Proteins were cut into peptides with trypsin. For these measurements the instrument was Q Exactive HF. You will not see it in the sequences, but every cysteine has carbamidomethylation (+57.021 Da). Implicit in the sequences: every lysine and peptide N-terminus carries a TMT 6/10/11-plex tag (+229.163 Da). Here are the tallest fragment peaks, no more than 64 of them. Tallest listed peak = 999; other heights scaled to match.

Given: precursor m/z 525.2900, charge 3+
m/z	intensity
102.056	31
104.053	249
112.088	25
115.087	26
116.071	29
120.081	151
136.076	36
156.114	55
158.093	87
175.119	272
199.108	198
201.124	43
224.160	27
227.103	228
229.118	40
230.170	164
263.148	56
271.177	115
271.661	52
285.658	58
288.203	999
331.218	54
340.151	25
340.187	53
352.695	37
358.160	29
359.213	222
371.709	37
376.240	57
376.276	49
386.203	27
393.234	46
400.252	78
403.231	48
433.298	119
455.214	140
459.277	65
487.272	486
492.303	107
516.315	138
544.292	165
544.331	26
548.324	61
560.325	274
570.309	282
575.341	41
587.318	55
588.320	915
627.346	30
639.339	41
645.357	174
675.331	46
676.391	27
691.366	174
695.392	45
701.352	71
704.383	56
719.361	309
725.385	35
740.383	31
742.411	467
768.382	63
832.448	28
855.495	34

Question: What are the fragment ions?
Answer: 175.119 is y(1), 288.203 is y(2), 403.231 is y(3), 516.315 is y(4), 645.357 is y(5), 742.411 is y(6), 371.709 is y(6)^2+, 855.495 is y(7), 544.292 is y(9)^2+, 359.213 is b(1), 487.272 is b(2), 588.320 is b(3), 719.361 is b(4), 832.448 is b(5), 158.093 is y(1)-NH3, 271.177 is y(2)-NH3, 386.203 is y(3)-NH3, 627.346 is y(5)-H2O, 725.385 is y(6)-NH3, 570.309 is b(3)-H2O, 701.352 is b(4)-H2O, 331.218 is a(1), 459.277 is a(2), 560.325 is a(3), 691.366 is a(4), 199.108 is int. PE-CO, 201.124 is int. LD-CO, 227.103 is int. PE, 229.118 is int. LD, 340.151 is int. ELD-H2O, 340.187 is int. LPE, 358.160 is int. ELD, 455.214 is int. PELD, 102.056 is immonium E, 104.053 is immonium M, 112.088 is immonium R-NH3, 230.170 is whole tag

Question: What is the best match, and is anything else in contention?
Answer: EQTMLPELDLR
Chance of being right: 0.99
Looks chimeric with: YVM[Oxidation]ELFDGK/3 at m/z 525.96, with 376.276 is y(1), 433.298 is y(2), 492.303 is b(2), 548.324 is y(3), 639.339 is b(3), 695.392 is y(4), 768.382 is b(4)